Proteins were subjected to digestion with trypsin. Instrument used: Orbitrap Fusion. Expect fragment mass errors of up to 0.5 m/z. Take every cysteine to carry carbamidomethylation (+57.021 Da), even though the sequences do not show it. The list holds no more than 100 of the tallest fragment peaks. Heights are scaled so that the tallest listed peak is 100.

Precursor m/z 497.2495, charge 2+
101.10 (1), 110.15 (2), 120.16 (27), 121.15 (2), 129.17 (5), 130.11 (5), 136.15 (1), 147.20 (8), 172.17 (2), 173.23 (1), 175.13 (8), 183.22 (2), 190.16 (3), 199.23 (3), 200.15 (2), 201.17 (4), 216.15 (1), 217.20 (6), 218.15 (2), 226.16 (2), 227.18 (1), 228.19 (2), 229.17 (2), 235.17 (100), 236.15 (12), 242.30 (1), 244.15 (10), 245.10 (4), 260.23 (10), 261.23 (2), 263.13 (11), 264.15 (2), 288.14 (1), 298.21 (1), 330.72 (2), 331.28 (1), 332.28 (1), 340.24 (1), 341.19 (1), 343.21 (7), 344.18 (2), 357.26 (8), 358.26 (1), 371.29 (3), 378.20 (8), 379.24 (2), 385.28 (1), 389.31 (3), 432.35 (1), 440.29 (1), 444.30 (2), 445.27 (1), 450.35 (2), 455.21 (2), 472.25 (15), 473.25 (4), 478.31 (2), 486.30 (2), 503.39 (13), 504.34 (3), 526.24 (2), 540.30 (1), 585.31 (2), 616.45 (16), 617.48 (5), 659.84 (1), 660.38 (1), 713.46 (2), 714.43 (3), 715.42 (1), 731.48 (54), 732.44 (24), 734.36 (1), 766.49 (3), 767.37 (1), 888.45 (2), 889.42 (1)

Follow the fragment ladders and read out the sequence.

With a charge of 2+, the precursor at m/z 497.2495 amounts to 992.484 Da as a neutral molecule.

y-ion ladder, read starting at the C-terminus, from H2O plus a proton (19.018):
y1 147.20: +128.18 = K/Q
y2 260.23: +113.03 = L/I
y3 389.31: +129.08 = E
y4 503.39: +114.08 = N
y5 616.45: +113.06 = L/I
y6 731.48: +115.03 = D
Last y -> MH+ (whole peptide): 262.01 = a mass that would fit D + F, or D + M(+15.99), or M + M, or V + Y

The b series is read from the N-terminus and starts from a proton (1.007):
b2 263.13: +262.12 = a mass that would fit D + F, or D + M(+15.99), or M + M, or V + Y
b3 378.20: +115.07 = D

From these steps alone: [gap 262.12]DLNEL(K/Q). I and L are not distinguished.

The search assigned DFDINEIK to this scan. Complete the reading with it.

DF weighs 262.095, for the gap of 262.12.
Whole peptide: calculated 992.481 Da, measured 992.484.

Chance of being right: 99%
Explained peaks: 120.16 -> imm. F, 129.17 -> y1-H2O+, 130.11 -> y1-NH3+, 147.20 -> y1+, 235.17 -> a2+, 260.23 -> y2+, 263.13 -> b2+, 371.29 -> y3-H2O+, 378.20 -> b3+, 379.24 -> b3+ M+1, 389.31 -> y3+, 486.30 -> y4-NH3+, 503.39 -> y4+, 504.34 -> y4+ M+1, 616.45 -> y5+, 617.48 -> y5+ M+1, 714.43 -> y6-NH3+, 715.42 -> y6-NH3+ M+1, 731.48 -> y6+, 732.44 -> y6+ M+1